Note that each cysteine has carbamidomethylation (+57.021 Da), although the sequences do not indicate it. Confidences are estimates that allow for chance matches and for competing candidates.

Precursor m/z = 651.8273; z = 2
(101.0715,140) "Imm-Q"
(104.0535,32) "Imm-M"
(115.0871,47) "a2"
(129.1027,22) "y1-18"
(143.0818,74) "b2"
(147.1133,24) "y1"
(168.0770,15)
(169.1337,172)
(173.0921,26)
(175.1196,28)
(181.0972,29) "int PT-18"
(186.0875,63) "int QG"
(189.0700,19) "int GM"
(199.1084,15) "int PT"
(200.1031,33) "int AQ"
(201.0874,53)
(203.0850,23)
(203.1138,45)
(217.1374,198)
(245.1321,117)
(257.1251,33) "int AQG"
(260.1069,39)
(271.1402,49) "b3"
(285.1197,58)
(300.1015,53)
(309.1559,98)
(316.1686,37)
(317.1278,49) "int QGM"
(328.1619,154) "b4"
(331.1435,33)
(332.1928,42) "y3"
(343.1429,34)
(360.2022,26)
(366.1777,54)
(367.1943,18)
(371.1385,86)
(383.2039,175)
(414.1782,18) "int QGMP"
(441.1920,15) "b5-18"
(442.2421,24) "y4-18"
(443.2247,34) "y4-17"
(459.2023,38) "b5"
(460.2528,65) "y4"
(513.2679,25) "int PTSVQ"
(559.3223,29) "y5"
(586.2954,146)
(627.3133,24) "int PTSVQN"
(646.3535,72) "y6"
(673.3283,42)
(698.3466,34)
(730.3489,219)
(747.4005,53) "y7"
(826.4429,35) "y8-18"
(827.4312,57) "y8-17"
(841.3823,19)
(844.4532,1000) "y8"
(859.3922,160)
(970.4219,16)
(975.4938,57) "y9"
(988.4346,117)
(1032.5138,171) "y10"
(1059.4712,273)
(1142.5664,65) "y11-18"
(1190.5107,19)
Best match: AAQGMPTSVQNAK
Confidence: 0.99
Competing matches: none
Formula: C53H91N17O19S; Intensity explained: 52%; Bond coverage: 10 of 12; From protein: T-complex protein 1 subunit alpha (Tb11.01.8510, Q381B0); Protein positions: 178-190; Taxon: Trypanosoma brucei; Precursor neutral mass: 1301.640 Da

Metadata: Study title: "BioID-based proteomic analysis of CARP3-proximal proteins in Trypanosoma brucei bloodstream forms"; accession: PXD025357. The analysed material came from Trypanosoma brucei. Protease: trypsin. The peptides were measured on Q Exactive. Note that fragments of known charge are reported as if singly charged.